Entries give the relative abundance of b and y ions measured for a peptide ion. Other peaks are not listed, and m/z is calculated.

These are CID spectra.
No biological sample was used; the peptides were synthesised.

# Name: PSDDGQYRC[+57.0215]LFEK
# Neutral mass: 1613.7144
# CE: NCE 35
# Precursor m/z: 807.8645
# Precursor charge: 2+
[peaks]
[276.155,6] (y2)
[300.119,8] (b3)
[415.146,43] (b4)
[423.224,15] (y3)
[460.199,1] (b8++)
[472.167,2] (b5)
[508.255,1] (y7++)
[536.308,4] (y4)
[540.214,3] (b9++)
[572.284,1] (y8++)
[596.756,9] (b10++)
[600.226,6] (b6)
[600.795,100] (y9++)
[658.309,83] (y10++)
[670.290,10] (b11++)
[696.339,12] (y5)
[715.822,25] (y11++)
[734.812,48] (b12++)
[759.338,20] (y12++)
[763.289,13] (b7)
[852.440,11] (y6)
[919.390,18] (b8)
[1015.503,16] (y7)
[1079.421,6] (b9)
[1143.562,3] (y8)
[1192.505,29] (b10)
[1200.583,66] (y9)
[1315.610,6] (y10)
[1339.574,30] (b11)
[1430.637,2] (y11)
[1468.616,19] (b12)
[1517.669,2] (y12)

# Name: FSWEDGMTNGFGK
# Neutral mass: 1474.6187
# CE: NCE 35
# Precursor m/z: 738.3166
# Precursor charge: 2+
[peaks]
[235.108,3] (b2)
[312.161,1] (y6++)
[351.203,6] (y3)
[406.192,1] (y8++)
[408.224,15] (y4)
[421.187,4] (b3)
[522.267,21] (y5)
[528.227,1] (y10++)
[550.230,16] (b4)
[621.266,100] (y11++)
[623.315,39] (y6)
[665.257,37] (b5)
[722.278,4] (b6)
[754.355,11] (y7)
[811.377,53] (y8)
[853.319,13] (b7)
[926.404,67] (y9)
[954.366,6] (b8)
[1055.446,43] (y10)
[1068.409,5] (b9)
[1125.431,3] (b10)
[1241.526,14] (y11)
[1272.499,10] (b11)
[1328.558,3] (y12)
[1329.521,4] (b12)

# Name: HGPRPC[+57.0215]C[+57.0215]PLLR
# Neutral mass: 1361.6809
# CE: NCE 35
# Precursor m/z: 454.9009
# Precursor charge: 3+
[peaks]
[144.605,1] (y2++)
[175.119,5] (y1)
[195.088,14] (b2)
[201.147,1] (y3++)
[224.624,2] (b4++)
[249.674,2] (y4++)
[273.151,1] (b5++)
[288.203,2] (y2)
[292.140,1] (b3)
[353.166,1] (b6++)
[401.287,1] (y3)
[433.181,9] (b7++)
[448.242,31] (b4)
[481.708,1] (b8++)
[498.340,11] (y4)
[536.281,2] (y8++)
[538.250,11] (b9++)
[545.294,1] (b5)
[584.808,74] (y9++)
[594.792,9] (b10++)
[613.318,100] (y10++)
[658.370,2] (y5)
[705.325,1] (b6)
[818.401,1] (y6)
[865.356,1] (b7)
[915.454,2] (y7)
[1071.555,1] (y8)
[1075.492,1] (b9)

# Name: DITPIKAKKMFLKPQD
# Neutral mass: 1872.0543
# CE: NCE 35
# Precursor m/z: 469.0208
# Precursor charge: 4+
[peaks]
[134.045,1] (y1)
[229.118,100] (b2)
[244.129,1] (y4++)
[262.103,1] (y2)
[289.848,1] (b8+++)
[300.671,1] (y5++)
[330.166,26] (b3)
[332.546,3] (b9+++)
[334.703,1] (b6++)
[336.185,3] (y8+++)
[359.156,9] (y3)
[370.221,2] (b7++)
[374.205,2] (y6++)
[376.227,1] (b10+++)
[402.562,10] (y10+++)
[425.249,7] (b11+++)
[427.219,14] (b4)
[439.726,4] (y7++)
[445.260,9] (y11+++)
[462.944,1] (b12+++)
[482.955,12] (y12+++)
[487.251,11] (y4)
[498.316,4] (b9++)
[503.773,17] (y8++)
[505.642,4] (b13+++)
[537.993,20] (b14+++)
[540.303,2] (b5)
[548.988,79] (y14+++)
[567.821,3] (y9++)
[580.680,44] (b15+++)
[600.335,14] (y5)
[603.339,19] (y10++)
[637.370,7] (b11++)
[667.387,9] (y11++)
[668.398,12] (b6)
[693.913,1] (b12++)
[723.929,11] (y12++)
[739.435,1] (b7)
[747.404,11] (y6)
[757.960,1] (b13++)
[772.455,6] (y13++)
[806.486,1] (b14++)
[822.979,1] (y14++)
[867.530,1] (b8)
[878.444,11] (y7)
[879.521,5] (y15++)
[1006.539,1] (y8)
[1205.671,1] (y10)

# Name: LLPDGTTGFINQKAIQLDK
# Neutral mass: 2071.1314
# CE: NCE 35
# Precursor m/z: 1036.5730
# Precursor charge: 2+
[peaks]
[375.224,6] (y3)
[439.255,1] (b4)
[496.277,1] (b5)
[503.282,11] (y4)
[529.304,1] (y9++)
[597.324,3] (b6)
[616.366,9] (y5)
[659.380,2] (y11++)
[687.404,14] (y6)
[693.375,1] (b13++)
[698.372,1] (b7)
[738.414,6] (y13++)
[755.393,1] (b8)
[785.435,3] (b15++)
[788.938,1] (y14++)
[815.499,8] (y7)
[817.449,100] (y15++)
[849.465,3] (b16++)
[874.963,3] (y16++)
[902.462,6] (b9)
[906.007,10] (b17++)
[943.557,5] (y8)
[980.031,6] (y18++)
[1015.546,6] (b10)
[1057.600,22] (y9)
[1129.589,2] (b11)
[1170.684,14] (y10)
[1257.647,2] (b12)
[1317.753,6] (y11)
[1374.774,16] (y12)
[1385.742,3] (b13)
[1456.779,4] (b14)
[1475.822,9] (y13)
[1569.864,13] (b15)
[1576.869,1] (y14)
[1633.891,2] (y15)
[1697.922,3] (b16)
[1748.918,1] (y16)
[1811.006,1] (b17)
[1845.970,3] (y17)
[1926.033,1] (b18)
[1959.055,1] (y18)

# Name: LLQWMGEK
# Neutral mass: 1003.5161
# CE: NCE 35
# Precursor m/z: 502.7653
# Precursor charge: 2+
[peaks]
[147.113,1] (y1)
[227.175,28] (b2)
[276.155,3] (y2)
[333.177,8] (y3)
[355.234,14] (b3)
[389.681,24] (y6++)
[446.223,10] (y7++)
[464.217,7] (y4)
[541.313,2] (b4)
[650.297,38] (y5)
[672.354,6] (b5)
[729.375,3] (b6)
[778.355,100] (y6)
[858.418,4] (b7)
[891.439,5] (y7)

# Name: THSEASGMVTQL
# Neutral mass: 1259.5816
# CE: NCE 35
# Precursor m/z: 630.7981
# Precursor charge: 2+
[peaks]
[239.114,2] (b2)
[260.160,10] (y2)
[307.132,1] (b6++)
[326.146,1] (b3)
[335.643,1] (b7++)
[361.208,25] (y3)
[401.163,2] (b8++)
[450.698,13] (b9++)
[455.188,3] (b4)
[460.277,13] (y4)
[501.221,22] (b10++)
[526.226,9] (b5)
[565.251,55] (b11++)
[580.274,1] (y11++)
[591.317,3] (y5)
[613.258,28] (b6)
[648.339,4] (y6)
[670.279,4] (b7)
[735.371,8] (y7)
[801.320,41] (b8)
[806.408,3] (y8)
[900.388,100] (b9)
[935.450,1] (y9)
[1001.436,33] (b10)
[1022.482,2] (y10)
[1129.494,3] (b11)
[1159.541,1] (y11)

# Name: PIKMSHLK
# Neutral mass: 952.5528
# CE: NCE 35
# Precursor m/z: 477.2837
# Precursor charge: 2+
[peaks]
[147.113,2] (y1)
[211.144,17] (b2)
[260.197,7] (y2)
[308.168,1] (y5++)
[339.239,6] (b3)
[347.689,1] (b6++)
[372.215,21] (y6++)
[397.256,3] (y3)
[404.231,15] (b7++)
[428.757,9] (y7++)
[470.280,8] (b4)
[484.288,10] (y4)
[557.312,2] (b5)
[615.328,41] (y5)
[694.370,10] (b6)
[743.423,100] (y6)
[807.455,25] (b7)
[856.507,8] (y7)

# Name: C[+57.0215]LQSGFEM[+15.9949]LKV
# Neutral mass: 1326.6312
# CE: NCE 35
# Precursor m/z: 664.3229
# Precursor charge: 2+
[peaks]
[246.181,51] (y2)
[274.122,29] (b2)
[318.175,1] (y5++)
[359.265,9] (y3)
[402.181,41] (b3)
[420.220,1] (y7++)
[463.736,1] (y8++)
[489.213,55] (b4)
[506.301,23] (y4)
[527.766,10] (y9++)
[546.234,5] (b5)
[584.308,6] (y10++)
[605.783,37] (b10++)
[635.343,37] (y5)
[693.302,16] (b6)
[782.412,17] (y6)
[822.345,15] (b7)
[839.433,51] (y7)
[926.465,100] (y8)
[969.380,17] (b8)
[1054.524,74] (y9)
[1082.464,87] (b9)
[1167.608,1] (y10)
[1210.559,1] (b10)